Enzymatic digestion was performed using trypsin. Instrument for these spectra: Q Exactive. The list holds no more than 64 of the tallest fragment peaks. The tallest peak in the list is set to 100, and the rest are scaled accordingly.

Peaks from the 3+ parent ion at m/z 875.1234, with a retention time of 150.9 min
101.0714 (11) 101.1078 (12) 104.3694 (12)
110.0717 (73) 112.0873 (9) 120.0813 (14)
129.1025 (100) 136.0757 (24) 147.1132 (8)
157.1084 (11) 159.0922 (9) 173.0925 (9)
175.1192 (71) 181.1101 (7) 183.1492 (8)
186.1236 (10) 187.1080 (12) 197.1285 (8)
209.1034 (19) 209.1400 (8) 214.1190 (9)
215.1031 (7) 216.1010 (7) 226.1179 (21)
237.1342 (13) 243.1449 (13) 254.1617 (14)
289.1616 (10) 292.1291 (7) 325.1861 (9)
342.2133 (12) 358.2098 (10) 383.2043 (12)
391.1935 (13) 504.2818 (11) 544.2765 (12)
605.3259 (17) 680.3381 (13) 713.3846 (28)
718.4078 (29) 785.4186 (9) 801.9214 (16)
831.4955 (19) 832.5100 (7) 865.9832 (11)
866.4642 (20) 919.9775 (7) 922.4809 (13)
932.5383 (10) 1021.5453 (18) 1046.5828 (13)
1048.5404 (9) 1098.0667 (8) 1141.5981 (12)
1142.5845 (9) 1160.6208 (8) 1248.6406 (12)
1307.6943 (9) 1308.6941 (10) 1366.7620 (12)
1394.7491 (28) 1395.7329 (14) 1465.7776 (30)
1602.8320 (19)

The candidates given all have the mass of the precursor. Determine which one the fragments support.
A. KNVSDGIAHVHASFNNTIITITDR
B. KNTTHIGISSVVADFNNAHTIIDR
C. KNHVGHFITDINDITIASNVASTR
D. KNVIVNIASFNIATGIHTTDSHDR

The answer is A. Ion matches (b and y): 23 for A, 3 for B, 2 for C and 4 for D.

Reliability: 99%
Fragment annotation: 175.1192 (y1), 391.1935 (y3), 504.2818 (y4), 605.3259 (y5), 718.4078 (y6), 831.4955 (y7), 932.5383 (y8), 1046.5828 (y9), 1160.6208 (y10), 1307.6943 (y11), 1394.7491 (y12), 1465.7776 (y13), 1602.8320 (y14), 801.9214 (y14++), 919.9775 (y16++), 1098.0667 (y20++), 1141.5981 (y21++), 243.1449 (b2), 342.2133 (b3), 544.2765 (b5), 785.4186 (b8), 922.4809 (b9), 1021.5453 (b10), 157.1084 (y1-H2O), 226.1179 (b2-NH3), 325.1861 (b3-NH3), 101.1078 (a1), 181.1101 (int. AH-CO), 186.1236 (int. NV-CO), 187.1080 (int. VS), 209.1034 (int. AH), 209.1400 (int. HV-CO), 214.1190 (int. NV), 237.1342 (int. HV), 110.0717 (immonium H), 112.0873 (immonium R-NH3), 120.0813 (immonium F), 1308.6941 (y11 iso1)